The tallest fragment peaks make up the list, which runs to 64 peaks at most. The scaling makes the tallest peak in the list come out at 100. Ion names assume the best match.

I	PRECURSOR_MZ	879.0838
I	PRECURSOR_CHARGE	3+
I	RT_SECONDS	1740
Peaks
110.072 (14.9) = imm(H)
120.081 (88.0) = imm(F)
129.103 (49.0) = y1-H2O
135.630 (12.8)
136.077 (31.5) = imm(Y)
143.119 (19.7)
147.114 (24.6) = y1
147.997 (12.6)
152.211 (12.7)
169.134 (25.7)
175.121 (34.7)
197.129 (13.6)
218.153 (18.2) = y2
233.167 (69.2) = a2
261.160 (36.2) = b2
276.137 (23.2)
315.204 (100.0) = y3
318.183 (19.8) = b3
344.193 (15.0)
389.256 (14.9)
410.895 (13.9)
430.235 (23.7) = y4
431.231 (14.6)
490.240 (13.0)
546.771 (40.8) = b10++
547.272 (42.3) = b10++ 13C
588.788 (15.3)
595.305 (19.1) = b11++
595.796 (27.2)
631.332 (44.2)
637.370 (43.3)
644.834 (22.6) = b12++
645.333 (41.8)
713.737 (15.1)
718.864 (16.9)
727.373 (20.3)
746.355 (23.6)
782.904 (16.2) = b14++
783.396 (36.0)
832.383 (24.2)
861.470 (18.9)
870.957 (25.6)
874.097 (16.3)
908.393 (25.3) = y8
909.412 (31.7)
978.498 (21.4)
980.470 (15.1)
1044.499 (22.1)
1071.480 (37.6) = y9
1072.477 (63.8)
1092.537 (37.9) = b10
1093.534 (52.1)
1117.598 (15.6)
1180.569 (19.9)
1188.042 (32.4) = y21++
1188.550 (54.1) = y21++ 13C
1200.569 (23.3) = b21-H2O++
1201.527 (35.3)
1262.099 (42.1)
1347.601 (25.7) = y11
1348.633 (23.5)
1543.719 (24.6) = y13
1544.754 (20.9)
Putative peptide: IFGVQSHHADPVFQ[+0.9840]YYDEADPAK
Match confidence: fair
Measured neutral mass: 2634.230 Da

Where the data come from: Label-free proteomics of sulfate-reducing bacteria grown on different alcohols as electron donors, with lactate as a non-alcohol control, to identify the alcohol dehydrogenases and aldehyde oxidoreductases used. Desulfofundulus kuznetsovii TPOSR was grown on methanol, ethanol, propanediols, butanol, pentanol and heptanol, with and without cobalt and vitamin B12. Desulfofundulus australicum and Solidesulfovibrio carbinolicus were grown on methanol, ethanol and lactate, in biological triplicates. The sample: material: cells; genotype: wild type; treatment: electron donor: methanol; dose: 20 mM; medium: sulfate basal medium with cobalt and vitamin B12; time: mid-exponential phase. The protease here was trypsin. Mass spectrometer Orbitrap Exploris 480, fragmentation HCD.